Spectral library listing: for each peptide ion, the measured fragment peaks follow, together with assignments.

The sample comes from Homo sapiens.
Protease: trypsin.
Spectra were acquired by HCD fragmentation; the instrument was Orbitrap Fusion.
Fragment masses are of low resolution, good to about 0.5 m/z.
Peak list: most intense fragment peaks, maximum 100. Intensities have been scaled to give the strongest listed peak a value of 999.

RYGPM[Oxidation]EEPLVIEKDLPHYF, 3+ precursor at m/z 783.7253
* 129.1[780] "a1"
* 130.1[376]
* 136.1[936] "imm. Y"
* 147.1[332]
* 175.1[407]
* 187.1[338]
* 213.1[374]
* 217.1[462]
* 231.1[340]
* 235.2[435]
* 258.2[430]
* 288.2[291]
* 329.2[369] "y2"
* 348.3[318]
* 349.3[348] "a3"
* 359.1[315]
* 376.3[299]
* 394.3[437]
* 436.2[578]
* 437.3[428]
* 440.2[586] "b7++"
* 472.2[432]
* 486.1[559]
* 488.7[774] "b8++"
* 558.4[469]
* 563.3[906] "y4"
* 581.4[591] "y9++"
* 585.3[678]
* 586.3[715]
* 599.4[436]
* 610.3[419]
* 644.6[379]
* 649.4[376]
* 674.6[475] "b17+++"
* 676.4[384] "y5"
* 698.3[548]
* 719.5[582]
* 762.7[999]
* 774.5[767]
* 837.6[607] "b14++"
* 851.5[689]
* 879.4[832] "b7"
* 882.2[616]
* 883.1[830]
* 893.9[570] "b15++"
* 901.6[410]
* 919.5[415] "y7"
* 920.5[471]
* 936.9[420]
* 942.6[487] "b16++"
* 959.5[410]
* 1011.4[561] "b17++"
* 1044.6[376]
* 1045.5[410]
* 1048.5[431] "y8"
* 1089.6[893] "b9"
* 1090.6[405] "b9 iso1"
* 1102.8[255]
* 1124.6[369]
* 1125.6[445]
* 1161.6[763] "y9"
* 1162.7[434] "y9 iso1"
* 1188.6[477] "b10"
* 1211.6[183]
* 1223.5[138]
* 1225.3[141]
* 1260.8[292] "y10"
* 1288.6[304]
* 1289.7[182]
* 1301.8[240] "b11"
* 1302.8[93] "b11 iso1"
* 1312.9[95]
* 1313.7[99]
* 1327.5[95]
* 1367.8[94]
* 1402.8[56]
* 1430.9[166] "b12"
* 1444.7[353]
* 1445.7[82]
* 1470.8[99] "y12"
* 1471.8[80] "y12 iso1"
* 1501.9[22]
* 1518.8[35]
* 1523.6[40]
* 1526.7[26]
* 1543.8[82]
* 1590.9[22]
* 1610.9[23]
* 1611.9[33]
* 1639.7[22]
* 1662.6[24]
* 1673.9[34] "b14"
* 1675.1[25]
* 1701.8[17]
* 1702.8[18]
* 1755.9[29]
* 1769.8[25] "b15-NH3"
* 1781.8[34]
* 1788.8[15]
* 1835.0[12]
Est. probability: 0.99